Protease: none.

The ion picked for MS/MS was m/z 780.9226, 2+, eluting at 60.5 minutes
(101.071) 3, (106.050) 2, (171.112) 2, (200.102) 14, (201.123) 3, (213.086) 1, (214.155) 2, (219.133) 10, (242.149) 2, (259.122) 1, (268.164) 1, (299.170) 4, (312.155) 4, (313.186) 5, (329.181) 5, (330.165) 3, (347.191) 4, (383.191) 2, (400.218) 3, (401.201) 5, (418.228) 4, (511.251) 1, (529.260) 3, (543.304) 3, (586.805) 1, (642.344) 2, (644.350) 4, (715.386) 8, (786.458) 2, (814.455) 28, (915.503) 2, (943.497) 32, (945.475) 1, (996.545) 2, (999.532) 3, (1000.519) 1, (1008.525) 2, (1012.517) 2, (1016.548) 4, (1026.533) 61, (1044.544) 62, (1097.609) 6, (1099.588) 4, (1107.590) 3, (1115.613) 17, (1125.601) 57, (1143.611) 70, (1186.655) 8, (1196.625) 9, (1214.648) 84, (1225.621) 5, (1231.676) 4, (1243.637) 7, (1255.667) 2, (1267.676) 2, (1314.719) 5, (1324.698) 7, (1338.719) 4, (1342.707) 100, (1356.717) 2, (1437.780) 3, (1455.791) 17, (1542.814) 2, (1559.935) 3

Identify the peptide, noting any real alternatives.
1) LRSWTAVETVAQIS: confident

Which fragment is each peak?
101.071 immonium Q
106.050 y1
171.112 internal AV
200.102 internal AQ
201.123 y2-H2O
214.155 internal QI-CO
219.133 y2
242.149 internal QI
299.170 internal VAQ
313.186 internal AQI
329.181 y3-H2O
330.165 y3-NH3
347.191 y3
400.218 y4-H2O
401.201 y4-NH3
418.228 y4
543.304 b4
644.350 b5
715.386 b6
786.458 a7
814.455 b7
915.503 a8
943.497 b8
1000.519 y10-H2O
1016.548 a9
1026.533 b9-H2O
1044.544 b9
1115.613 a10
1125.601 b10-H2O
1143.611 b10
1186.655 a11
1214.648 b11
1314.719 a12
1324.698 b12-H2O
1342.707 b12
1437.780 b13-H2O
1455.791 b13

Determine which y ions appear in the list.
y1, y2, y3 and y4.

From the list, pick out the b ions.
b4, b5, b6, b7, b8, b9, b10, b11, b12 and b13.

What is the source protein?
MHC class I antigen (A0A7S6NKN0), residues 151 to 164 (not unique: other genes encoding it, 2).

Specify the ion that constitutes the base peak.
At m/z 1342.707: b12, corresponding to the first 12 residues (LRSWTAVETVAQ), charge 1+.